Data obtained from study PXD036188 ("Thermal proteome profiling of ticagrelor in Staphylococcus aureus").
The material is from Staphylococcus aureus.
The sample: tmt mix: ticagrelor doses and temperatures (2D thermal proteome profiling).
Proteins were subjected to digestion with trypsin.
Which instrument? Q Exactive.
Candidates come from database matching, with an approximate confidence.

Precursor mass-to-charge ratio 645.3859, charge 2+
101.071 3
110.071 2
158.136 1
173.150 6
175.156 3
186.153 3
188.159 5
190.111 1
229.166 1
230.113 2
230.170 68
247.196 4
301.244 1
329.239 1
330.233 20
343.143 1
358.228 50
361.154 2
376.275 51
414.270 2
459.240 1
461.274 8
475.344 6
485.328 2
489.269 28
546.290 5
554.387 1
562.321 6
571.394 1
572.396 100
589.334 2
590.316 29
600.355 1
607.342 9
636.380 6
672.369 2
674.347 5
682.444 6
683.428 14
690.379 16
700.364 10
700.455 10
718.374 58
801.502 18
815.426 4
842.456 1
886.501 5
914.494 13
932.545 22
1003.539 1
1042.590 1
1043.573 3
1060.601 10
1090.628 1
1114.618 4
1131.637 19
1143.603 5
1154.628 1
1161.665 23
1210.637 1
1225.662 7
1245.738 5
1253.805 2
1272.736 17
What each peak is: {"y1": 376.28, "y2": 475.34, "y3": 572.40, "y4": 700.46, "y5": 801.50, "y6": 932.55, "b1": 358.23, "b2": 489.27, "b3": 590.32, "b4": 718.37, "b5": 815.43, "b6": 914.49, "y3-H2O": 554.39, "y4-H2O": 682.44, "y4-NH3": 683.43, "b4-H2O": 700.36, "a1": 330.23, "a2": 461.27, "a3": 562.32, "a4": 690.38, "a6": 886.50, "precursor-H2O^2+": 636.38, "int. TQ": 230.11, "int. MTQ-H2O": 343.14, "int. MTQ": 361.15, "imm Q": 101.07, "whole tag": 230.17}
Suggested sequence: (tmt)-QMTQPVK(tmt)
Est. probability: 99%
Alternative assignments: none
Monoisotopic mass: 1288.7579 Da | Mass error: -0.5 ppm | Share of listed intensity explained: 77% | Bond coverage: 6 of 6 | Observed mass: 1288.757 Da